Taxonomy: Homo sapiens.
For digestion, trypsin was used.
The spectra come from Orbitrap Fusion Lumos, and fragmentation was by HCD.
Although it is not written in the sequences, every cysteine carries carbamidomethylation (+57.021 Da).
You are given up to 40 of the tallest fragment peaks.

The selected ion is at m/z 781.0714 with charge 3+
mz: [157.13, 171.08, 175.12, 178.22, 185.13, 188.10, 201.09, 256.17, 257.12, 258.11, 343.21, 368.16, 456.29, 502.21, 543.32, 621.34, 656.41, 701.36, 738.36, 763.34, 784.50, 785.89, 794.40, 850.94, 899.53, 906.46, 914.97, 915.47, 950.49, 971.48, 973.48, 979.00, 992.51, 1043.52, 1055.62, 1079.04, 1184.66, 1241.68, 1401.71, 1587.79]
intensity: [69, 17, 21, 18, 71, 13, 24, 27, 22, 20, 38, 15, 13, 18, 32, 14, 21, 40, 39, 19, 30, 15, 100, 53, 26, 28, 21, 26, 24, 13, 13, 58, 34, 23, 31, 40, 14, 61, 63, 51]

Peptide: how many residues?
Residue count: 22.

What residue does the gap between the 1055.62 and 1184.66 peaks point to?
With a residue mass of 129.04, glutamate (E) matches the gap of 129.04.

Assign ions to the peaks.
y1 175.12; y3 343.21; y4 456.29; y5 543.32; y6 656.41; y7 784.50; y8 899.53; y10 1055.62; y11 1184.66; y12 1241.68; y12²⁺ 621.34; y13 1401.71; y13²⁺ 701.36; y14 1587.79; y14²⁺ 794.40; y15²⁺ 850.94; y16²⁺ 914.97; y17²⁺ 950.49; y18²⁺ 979.00; y19²⁺ 1043.52; y20²⁺ 1079.04; b2 185.13; b3 256.17; y14-NH3²⁺ 785.89; y16-NH3²⁺ 906.46; a2 157.13; internal AE 201.09; internal GAQ 257.12; internal AEG 258.11; y16²⁺ isotope 915.47

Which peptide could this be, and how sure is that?
ALAEGAQIWCGEGVDKLSLPAR [firm, 99%]